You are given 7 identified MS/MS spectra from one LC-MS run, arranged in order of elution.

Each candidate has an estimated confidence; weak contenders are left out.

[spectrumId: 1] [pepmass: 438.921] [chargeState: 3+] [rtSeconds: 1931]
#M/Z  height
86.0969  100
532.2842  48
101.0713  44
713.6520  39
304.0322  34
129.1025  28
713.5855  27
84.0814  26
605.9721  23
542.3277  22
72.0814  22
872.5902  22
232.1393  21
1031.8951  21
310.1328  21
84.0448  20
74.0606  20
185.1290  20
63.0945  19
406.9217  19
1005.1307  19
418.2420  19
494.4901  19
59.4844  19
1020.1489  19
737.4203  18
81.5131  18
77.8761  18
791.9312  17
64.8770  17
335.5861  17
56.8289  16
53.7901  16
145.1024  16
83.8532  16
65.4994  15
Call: KAQITIQNSVGR
Certainty: probable
Matched peaks: 86.0969 imm(L/I), 532.2842 y(5), 101.0713 imm(Q), 84.0814 imm(K-NH3), 542.3277 b(5), 72.0814 imm(V), 232.1393 y(2), 84.0448 imm(Q-NH3), 74.0606 imm(T), 418.2420 y(4)

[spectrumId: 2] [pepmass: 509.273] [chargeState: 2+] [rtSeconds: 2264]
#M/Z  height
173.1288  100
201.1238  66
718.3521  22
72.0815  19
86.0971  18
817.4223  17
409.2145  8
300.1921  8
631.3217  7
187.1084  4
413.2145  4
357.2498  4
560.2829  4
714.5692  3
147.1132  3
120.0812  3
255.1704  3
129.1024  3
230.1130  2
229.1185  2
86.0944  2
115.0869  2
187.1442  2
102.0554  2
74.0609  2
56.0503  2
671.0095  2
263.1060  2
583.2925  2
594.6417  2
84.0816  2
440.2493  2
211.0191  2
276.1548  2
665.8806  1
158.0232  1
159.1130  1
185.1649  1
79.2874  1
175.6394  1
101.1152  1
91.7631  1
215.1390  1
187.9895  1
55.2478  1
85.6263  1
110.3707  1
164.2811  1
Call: SIVSAFHEK
Certainty: secure
Matched peaks: 173.1288 a(2), 201.1238 b(2), 718.3521 y(6), 72.0815 imm(V), 86.0971 imm(L/I), 817.4223 y(7), 409.2145 y(7)^2, 300.1921 b(3), 631.3217 y(5), 187.1084 int(VS), 413.2145 y(3), 560.2829 y(4), 147.1132 y(1), 120.0812 imm(F), 129.1024 y(1)-H2O, 102.0554 imm(E), 84.0816 imm(K-NH3), 440.2493 b(5)-H2O, 276.1548 y(2), 159.1130 int(VS-CO)

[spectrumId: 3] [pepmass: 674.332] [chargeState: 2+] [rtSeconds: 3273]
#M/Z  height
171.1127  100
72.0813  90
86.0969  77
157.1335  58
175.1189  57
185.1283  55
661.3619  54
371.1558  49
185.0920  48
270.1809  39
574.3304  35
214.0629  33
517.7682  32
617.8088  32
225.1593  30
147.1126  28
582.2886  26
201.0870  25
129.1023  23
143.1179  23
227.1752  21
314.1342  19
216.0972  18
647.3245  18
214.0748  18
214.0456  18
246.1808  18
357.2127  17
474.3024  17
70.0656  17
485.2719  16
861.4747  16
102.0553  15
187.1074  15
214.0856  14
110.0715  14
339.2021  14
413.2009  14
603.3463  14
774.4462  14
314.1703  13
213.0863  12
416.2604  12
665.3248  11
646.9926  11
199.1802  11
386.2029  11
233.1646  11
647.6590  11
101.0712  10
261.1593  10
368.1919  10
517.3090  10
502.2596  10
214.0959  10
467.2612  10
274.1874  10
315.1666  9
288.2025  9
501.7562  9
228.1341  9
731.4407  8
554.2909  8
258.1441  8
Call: [Acetyl]-AAEGMDKESIVR
Certainty: secure
Matched peaks: 72.0813 imm(V), 86.0969 imm(L/I), 175.1189 y(1), 371.1558 b(4), 185.0920 b(2), 517.7682 y(9)^2, 617.8088 y(11)^2, 582.2886 y(10)^2, 314.1342 b(3), 474.3024 y(4), 102.0553 imm(E), 603.3463 y(5), 665.3248 p-H2O^2, 274.1874 y(2), 731.4407 y(6)
Further peaks fit a co-eluting peptide: VAVSQSISGTGALR [z=2] - 171.1127 b(2), 270.1809 b(3), 288.2025 y(2), 357.2127 b(4), 416.2604 y(4), 485.2719 b(5), 517.3090 y(5), 574.3304 y(6), 661.3619 y(7), 774.4462 y(8), 861.4747 y(9)

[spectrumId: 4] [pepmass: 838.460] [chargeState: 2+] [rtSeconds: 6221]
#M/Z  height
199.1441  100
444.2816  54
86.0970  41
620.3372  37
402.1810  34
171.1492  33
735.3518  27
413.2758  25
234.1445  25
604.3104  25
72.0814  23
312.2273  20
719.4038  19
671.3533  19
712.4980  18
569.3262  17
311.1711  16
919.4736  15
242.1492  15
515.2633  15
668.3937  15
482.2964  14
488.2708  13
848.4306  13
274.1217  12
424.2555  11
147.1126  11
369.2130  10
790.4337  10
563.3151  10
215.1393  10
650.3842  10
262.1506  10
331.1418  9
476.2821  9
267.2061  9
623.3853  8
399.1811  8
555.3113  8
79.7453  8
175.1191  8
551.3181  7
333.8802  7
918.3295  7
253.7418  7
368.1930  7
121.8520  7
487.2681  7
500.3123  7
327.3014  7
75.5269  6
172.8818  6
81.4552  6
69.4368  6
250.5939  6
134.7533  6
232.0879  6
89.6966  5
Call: VVITSSVAAIMC[Carbamidomethyl]PISK
Certainty: secure
Matched peaks: 199.1441 b(2), 444.2816 y(4), 86.0970 imm(L/I), 171.1492 a(2), 735.3518 y(6), 413.2758 b(4), 234.1445 y(2), 604.3104 y(5), 72.0814 imm(V), 312.2273 b(3), 569.3262 b(6)-H2O, 919.4736 y(8), 242.1492 int(VAA), 668.3937 b(7)-H2O, 482.2964 b(5)-H2O, 848.4306 y(7), 147.1126 y(1), 215.1393 int(IT), 500.3123 b(5)

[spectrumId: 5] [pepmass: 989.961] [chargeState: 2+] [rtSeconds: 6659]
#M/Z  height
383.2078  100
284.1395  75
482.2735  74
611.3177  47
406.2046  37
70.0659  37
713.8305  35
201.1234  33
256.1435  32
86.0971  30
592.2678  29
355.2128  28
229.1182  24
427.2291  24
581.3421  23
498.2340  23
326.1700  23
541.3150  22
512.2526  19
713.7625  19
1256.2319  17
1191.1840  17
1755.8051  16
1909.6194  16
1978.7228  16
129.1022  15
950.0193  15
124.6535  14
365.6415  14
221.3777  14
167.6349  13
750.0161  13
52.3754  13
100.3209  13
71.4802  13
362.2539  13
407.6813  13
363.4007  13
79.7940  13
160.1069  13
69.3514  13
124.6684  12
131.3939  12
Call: DIPWVVVGDENYGEGSSR
Certainty: probable
Matched peaks: 383.2078 int(PWV), 482.2735 int(PWVV), 611.3177 b(5), 406.2046 y(4), 70.0659 imm(P), 201.1234 a(2), 86.0971 imm(L/I), 592.2678 y(6), 229.1182 b(2), 581.3421 int(PWVVV), 326.1700 b(3), 512.2526 b(4)

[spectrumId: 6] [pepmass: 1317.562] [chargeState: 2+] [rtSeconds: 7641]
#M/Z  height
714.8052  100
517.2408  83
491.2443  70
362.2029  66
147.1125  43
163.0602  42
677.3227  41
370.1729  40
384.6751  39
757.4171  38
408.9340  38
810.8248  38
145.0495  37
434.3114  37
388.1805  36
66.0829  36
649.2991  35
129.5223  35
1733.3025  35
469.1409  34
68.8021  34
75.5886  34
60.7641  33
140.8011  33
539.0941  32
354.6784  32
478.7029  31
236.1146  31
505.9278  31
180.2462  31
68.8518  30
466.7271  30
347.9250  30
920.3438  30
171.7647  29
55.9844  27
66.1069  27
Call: GSAATFNDWEEFGGSTWNWENTK
Certainty: probable
Matched peaks: 517.2408 b(6)-H2O, 491.2443 y(4), 362.2029 y(3), 147.1125 y(1), 677.3227 y(5), 370.1729 b(5)-H2O, 388.1805 b(5)

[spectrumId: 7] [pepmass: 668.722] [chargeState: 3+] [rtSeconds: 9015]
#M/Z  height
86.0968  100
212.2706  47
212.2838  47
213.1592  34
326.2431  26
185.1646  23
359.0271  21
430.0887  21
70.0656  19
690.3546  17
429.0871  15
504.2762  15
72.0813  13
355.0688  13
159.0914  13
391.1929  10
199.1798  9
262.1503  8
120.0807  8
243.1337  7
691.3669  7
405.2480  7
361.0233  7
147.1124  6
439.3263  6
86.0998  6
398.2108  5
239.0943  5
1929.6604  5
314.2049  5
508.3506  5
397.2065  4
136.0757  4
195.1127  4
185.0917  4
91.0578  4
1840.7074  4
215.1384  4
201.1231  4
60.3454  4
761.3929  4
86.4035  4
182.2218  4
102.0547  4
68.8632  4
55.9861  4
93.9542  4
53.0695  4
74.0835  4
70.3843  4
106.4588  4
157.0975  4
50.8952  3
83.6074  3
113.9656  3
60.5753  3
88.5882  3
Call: IVLISPPPIIEAAWIESR
Certainty: secure
Matched peaks: 86.0968 imm(L/I), 213.1592 b(2), 326.2431 b(3), 185.1646 a(2), 70.0656 imm(P), 690.3546 y(5), 504.2762 y(4), 72.0813 imm(V), 159.0914 imm(W), 391.1929 y(3), 262.1503 y(2), 243.1337 int(IE), 405.2480 int(PPPI), 439.3263 b(4), 314.2049 int(LIS), 508.3506 b(5)-H2O, 195.1127 int(PP), 185.0917 int(SP), 215.1384 int(IE-CO), 201.1231 int(IS), 761.3929 y(6), 102.0547 imm(E), 157.0975 int(SP-CO)

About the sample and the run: Taxonomy: Cryptococcus neoformans VNI. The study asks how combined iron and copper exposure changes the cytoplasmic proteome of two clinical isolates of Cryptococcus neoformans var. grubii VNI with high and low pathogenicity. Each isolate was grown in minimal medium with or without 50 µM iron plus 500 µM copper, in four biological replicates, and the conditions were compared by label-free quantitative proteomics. Sample conditions: strain: clinical isolate 2807 (VNI); material: cytoplasmic protein extract of yeast cells; medium: minimal medium. Protease: trypsin. Recorded on Q Exactive HF.